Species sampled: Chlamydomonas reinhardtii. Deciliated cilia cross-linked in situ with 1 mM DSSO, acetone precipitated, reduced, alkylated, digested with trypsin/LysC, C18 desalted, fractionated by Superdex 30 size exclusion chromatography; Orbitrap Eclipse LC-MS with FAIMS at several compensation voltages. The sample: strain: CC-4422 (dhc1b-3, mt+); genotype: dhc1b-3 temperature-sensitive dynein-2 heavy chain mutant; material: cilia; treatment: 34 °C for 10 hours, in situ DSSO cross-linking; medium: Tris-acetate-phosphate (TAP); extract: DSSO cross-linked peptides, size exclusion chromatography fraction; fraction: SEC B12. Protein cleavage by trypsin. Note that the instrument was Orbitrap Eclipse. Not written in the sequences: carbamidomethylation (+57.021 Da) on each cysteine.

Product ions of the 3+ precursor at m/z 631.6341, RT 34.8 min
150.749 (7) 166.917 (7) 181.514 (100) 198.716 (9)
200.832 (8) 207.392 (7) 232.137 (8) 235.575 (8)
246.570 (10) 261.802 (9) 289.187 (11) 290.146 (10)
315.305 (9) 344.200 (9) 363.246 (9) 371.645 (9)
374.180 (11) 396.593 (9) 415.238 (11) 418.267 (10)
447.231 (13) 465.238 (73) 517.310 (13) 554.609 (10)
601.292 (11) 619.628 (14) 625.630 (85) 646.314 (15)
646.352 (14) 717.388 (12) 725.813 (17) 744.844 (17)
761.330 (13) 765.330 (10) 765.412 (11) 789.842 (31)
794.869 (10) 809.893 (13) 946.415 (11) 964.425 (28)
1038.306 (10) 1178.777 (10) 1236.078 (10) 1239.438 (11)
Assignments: 465.238 y_8^2, 517.310 y_4, 625.630 prec-H2O^3, 646.352 y_5, 717.388 y_6, 744.844 y_13^2, 946.415 b_8-H2O, 964.425 b_8
ID: EFKIEDSDPDAEDVKR
ID confidence: 0.90
Other candidates: none
PTMs: none
Share of listed intensity explained: 35%
Protein: Protein kinase domain-containing protein (CHLRE_03g164250v5, A0A2K3DWM0)
Observed mass: 1891.880 Da
Order not fixed by the main ion series: E1-K3, I4-D8, P9-D10, D13-R16